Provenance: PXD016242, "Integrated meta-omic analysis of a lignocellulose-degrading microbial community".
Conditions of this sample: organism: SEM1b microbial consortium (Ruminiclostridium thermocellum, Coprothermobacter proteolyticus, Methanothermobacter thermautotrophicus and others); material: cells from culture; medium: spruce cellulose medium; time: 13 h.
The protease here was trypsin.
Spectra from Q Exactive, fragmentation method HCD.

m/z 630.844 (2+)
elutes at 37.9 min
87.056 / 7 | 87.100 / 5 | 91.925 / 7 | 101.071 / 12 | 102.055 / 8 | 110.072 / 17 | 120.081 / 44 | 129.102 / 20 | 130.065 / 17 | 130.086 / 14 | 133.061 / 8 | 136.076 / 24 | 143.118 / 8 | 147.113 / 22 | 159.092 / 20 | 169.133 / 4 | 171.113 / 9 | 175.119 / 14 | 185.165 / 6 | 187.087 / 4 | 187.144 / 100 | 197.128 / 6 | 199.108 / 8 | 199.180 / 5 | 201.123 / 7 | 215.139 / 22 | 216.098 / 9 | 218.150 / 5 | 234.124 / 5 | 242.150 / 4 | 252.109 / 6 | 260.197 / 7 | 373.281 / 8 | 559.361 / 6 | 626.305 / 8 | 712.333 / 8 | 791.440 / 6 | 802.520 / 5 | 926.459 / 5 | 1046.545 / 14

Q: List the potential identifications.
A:
1. TLGNNMAWLLK 99%

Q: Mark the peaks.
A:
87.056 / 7 immonium N | 87.100 / 5 n/a | 91.925 / 7 n/a | 101.071 / 12 n/a | 102.055 / 8 n/a | 110.072 / 17 n/a | 120.081 / 44 n/a | 129.102 / 20 y1-H2O+ | 130.065 / 17 n/a | 130.086 / 14 y1-NH3+ | 133.061 / 8 n/a | 136.076 / 24 n/a | 143.118 / 8 int LG-CO | 147.113 / 22 y1+ | 159.092 / 20 immonium W | 169.133 / 4 n/a | 171.113 / 9 int LG | 175.119 / 14 n/a | 185.165 / 6 n/a | 187.087 / 4 n/a | 187.144 / 100 a2+ | 197.128 / 6 b2-H2O+ | 199.108 / 8 n/a | 199.180 / 5 n/a | 201.123 / 7 n/a | 215.139 / 22 b2+ | 216.098 / 9 n/a | 218.150 / 5 n/a | 234.124 / 5 n/a | 242.150 / 4 n/a | 252.109 / 6 n/a | 260.197 / 7 y2+ | 373.281 / 8 y3+ | 559.361 / 6 y4+ | 626.305 / 8 n/a | 712.333 / 8 n/a | 791.440 / 6 n/a | 802.520 / 5 n/a | 926.459 / 5 n/a | 1046.545 / 14 y9+

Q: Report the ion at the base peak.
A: The m/z 187.144 peak is a2+, meaning the first 2 residues (TL), charge 1+, minus CO.

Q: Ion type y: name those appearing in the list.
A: y1, y2, y3, y4 and y9.

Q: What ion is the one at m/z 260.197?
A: That's y2+ at m/z 260.197, in other words the last 2 residues (LK), charge 1+.

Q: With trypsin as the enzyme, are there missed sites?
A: No missed sites.